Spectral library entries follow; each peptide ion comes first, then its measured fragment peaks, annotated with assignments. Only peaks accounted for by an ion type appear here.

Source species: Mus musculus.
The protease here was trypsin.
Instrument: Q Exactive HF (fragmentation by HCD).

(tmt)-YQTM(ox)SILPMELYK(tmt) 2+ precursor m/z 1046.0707
201.106	6	int. PM-CO
229.101	7	int. PM
230.170	100	whole tag
358.143	19	int. PME
365.238	36	a1
376.275	37	y1
393.233	36	b1
471.227	11	int. LPME
493.297	10	a2
521.292	27	b2
539.339	28	y2
594.345	11	a3
622.340	14	b3
652.423	18	y3
705.377	12	b4-CH4SO
781.466	7	y4
792.410	30	b5-CH4SO
856.407	5	b5
905.494	18	b6-CH4SO
1009.559	30	y6
1010.562	35	y6 iso1
1018.577	16	b7-CH4SO
1019.581	16	b7-CH4SO iso1
1122.643	7	y7
1123.647	8	y7 iso1
Confidence: 0.99

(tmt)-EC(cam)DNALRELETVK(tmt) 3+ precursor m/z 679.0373
230.170	100	whole tag
331.218	12	a1
359.212	12	b1
376.275	46	y1
475.344	7	y2
519.244	4	b2
576.391	26	y3
634.270	40	b3
701.416	7	y10²⁺
705.432	12	y4
748.313	25	b4
791.355	6	a5
818.518	13	y5
819.350	43	b5
932.431	5	b6
947.562	13	y6
1200.549	6	b8-NH3
Confidence: 0.99

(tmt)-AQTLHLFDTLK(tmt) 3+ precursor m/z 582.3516
120.081	14	immonium F
223.155	13	int. LH-CO
230.170	57	whole tag
251.150	4	int. LH
273.212	8	a1
301.207	16	b1
376.275	47	y1
390.731	7	b5²⁺
429.266	30	b2
489.359	16	y2
502.319	20	a3
512.303	16	b3-H2O
530.314	87	b3
590.407	32	y3
615.401	24	a4
625.387	10	b4-H2O
643.398	100	b4
705.434	16	y4
834.486	3	y5-H2O
852.502	16	y5
Confidence: 0.99

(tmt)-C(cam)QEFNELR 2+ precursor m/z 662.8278
120.081	31	immonium F
158.092	34	y1-NH3
175.119	82	y1
230.170	100	whole tag
258.109	8	int. QE
262.119	9	int. FN
271.177	8	y2-NH3
288.203	76	y2
362.205	19	a1
390.201	19	b1
518.259	27	b2
619.307	19	a3
647.302	51	b3
678.357	15	y5
794.371	7	b4
908.413	28	b5
935.455	6	y7
1009.460	8	a6
1037.453	18	b6
Confidence: 0.99